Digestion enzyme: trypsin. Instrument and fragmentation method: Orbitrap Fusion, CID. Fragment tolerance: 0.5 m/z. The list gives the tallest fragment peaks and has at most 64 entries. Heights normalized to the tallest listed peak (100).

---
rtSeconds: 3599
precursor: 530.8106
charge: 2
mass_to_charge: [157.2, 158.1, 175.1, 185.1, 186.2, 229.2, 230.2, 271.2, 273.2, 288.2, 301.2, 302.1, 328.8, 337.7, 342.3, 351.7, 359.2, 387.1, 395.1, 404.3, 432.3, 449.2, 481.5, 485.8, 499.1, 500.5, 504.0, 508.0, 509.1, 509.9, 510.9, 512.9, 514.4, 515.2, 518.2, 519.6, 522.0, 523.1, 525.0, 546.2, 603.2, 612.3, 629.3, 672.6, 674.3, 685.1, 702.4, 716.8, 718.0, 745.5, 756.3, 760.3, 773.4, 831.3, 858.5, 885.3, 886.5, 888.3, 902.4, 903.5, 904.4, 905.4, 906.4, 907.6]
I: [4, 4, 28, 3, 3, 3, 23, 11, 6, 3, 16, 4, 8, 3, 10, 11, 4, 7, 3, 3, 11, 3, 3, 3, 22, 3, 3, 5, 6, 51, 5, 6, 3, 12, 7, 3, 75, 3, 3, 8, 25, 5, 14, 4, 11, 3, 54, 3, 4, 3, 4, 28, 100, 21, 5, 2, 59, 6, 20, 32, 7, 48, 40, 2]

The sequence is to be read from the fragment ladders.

With m/z 530.8106 and charge 2+, the precursor has a neutral mass of 1059.607 Da.

y ladder, starting at 19.018 for water plus a proton, read from the C-terminus:
y1 175.1: +156.1 = R
y2 288.2: +113.1 = L/I
y3 359.2: +71.0 = A
y(n) 515.2: +156.0 = perhaps R, or G + V (order unknown)
y(n) 629.3: +114.1 = N
y(n) 760.3: +131.0 = M
From the final y ion to the full peptide (MH+): 300.3 = A with the terminal +229.16

b ladder, starting at 1.007 for a proton, read from the N-terminus:
b1 301.2: +300.2 = A with the terminal +229.16
b2 432.3: +131.1 = M
b3 546.2: +113.9 = N
b4 603.2: +57.0 = G
b5 702.4: +99.2 = V
b6 773.4: +71.0 = A
b7 886.5: +113.1 = L/I
The last b ion falls 156.1 short of MH+ minus water, which corresponds to R

The matching peptide is [TMT6plex]-AMNGVAIR; 1059.606 Da is its calculated mass. These steps cannot tell L from I.

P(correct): 0.99
Identified fragments: 175.1: y1, 288.2: y2, 359.2: y3, 515.2: y5, 629.3: y6, 760.3: y7, 301.2: b1, 432.3: b2, 546.2: b3, 603.2: b4, 702.4: b5, 773.4: b6, 886.5: b7, 157.2: y1-H2O, 158.1: y1-NH3, 271.2: y2-NH3, 342.3: y3-NH3, 612.3: y6-NH3, 273.2: a1, 404.3: a2, 518.2: a3, 674.3: a5, 858.5: a7, 522.0: precursor-H2O++